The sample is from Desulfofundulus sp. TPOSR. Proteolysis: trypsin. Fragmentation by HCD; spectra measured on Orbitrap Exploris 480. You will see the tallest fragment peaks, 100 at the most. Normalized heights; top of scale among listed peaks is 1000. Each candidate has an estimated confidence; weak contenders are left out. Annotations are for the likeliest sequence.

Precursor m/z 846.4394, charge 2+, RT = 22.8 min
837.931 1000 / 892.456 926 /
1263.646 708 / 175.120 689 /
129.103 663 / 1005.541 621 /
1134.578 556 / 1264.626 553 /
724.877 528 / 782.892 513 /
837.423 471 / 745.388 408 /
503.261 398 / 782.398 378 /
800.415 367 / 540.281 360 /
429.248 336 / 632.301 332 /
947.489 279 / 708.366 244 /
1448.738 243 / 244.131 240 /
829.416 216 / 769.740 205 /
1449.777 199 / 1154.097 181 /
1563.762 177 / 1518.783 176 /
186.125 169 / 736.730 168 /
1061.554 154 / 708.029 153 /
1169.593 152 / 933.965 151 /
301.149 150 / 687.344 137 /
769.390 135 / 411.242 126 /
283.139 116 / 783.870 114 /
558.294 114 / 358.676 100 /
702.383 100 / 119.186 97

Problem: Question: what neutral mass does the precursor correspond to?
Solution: 1690.864 Da = 2 × (m/z − 1.00728).

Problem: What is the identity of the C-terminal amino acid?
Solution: It is arginine (R).

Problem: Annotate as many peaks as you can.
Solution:
mz,ion
837.931,p-NH3++
892.456,y7
1263.646,y10
175.120,y1
1005.541,y8
1134.578,y9
724.877,y12++
782.892,y13++ 13C
837.423,p-H2O++
745.388,y6
503.261,y4
782.398,y13++
800.415,b7
540.281,b5-H2O
429.248,b4
632.301,y5
947.489,b8
1448.738,y12
244.131,b2
1563.762,y13
186.125,int GK
301.149,b3
687.344,b6
411.242,b4-H2O
283.139,b3-H2O
558.294,b5

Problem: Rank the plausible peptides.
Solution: KDGKEELFLENVDR (99%)